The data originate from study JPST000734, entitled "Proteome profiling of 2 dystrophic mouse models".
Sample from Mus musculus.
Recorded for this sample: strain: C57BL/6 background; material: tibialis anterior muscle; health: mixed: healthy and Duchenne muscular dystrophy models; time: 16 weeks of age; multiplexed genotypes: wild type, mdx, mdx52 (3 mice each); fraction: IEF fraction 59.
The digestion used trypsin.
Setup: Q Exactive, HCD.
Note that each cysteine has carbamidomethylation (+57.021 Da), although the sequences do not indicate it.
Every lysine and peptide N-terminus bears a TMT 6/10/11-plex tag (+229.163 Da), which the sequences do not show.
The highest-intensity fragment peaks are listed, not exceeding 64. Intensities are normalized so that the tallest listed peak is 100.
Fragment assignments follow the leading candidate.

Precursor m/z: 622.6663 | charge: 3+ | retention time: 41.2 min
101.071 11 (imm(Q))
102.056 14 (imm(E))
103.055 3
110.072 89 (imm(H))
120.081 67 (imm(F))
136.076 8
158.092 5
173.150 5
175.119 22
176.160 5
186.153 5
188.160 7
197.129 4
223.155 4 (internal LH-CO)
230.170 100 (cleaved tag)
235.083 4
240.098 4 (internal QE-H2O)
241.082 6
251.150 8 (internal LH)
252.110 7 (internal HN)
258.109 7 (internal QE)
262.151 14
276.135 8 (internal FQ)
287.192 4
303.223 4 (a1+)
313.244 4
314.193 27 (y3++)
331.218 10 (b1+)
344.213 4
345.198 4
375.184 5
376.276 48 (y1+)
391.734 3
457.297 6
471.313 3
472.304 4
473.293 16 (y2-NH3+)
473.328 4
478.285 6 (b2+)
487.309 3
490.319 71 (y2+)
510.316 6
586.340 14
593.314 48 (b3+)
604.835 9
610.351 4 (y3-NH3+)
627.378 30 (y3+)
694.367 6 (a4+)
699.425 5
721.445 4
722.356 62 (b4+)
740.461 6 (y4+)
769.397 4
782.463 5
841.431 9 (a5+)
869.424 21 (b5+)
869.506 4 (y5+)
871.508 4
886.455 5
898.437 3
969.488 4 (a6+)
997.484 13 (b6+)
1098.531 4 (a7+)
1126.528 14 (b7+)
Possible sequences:
  TFDEFQELHNK - 99%
Modified residues: only the fixed ones
Elemental formula: C79[13C]8H130N18[15N]2O25
Monoisotopic mass: 1864.9725 Da
Explained intensity: 79%
Bonds covered: 10 of 10
Source protein: Phosphatidylinositol 4-phosphate 3-kinase C2 domain-containing subunit alpha (Pik3c2a, Q61194)
Position in protein: 1462-1472
Organism: Mus musculus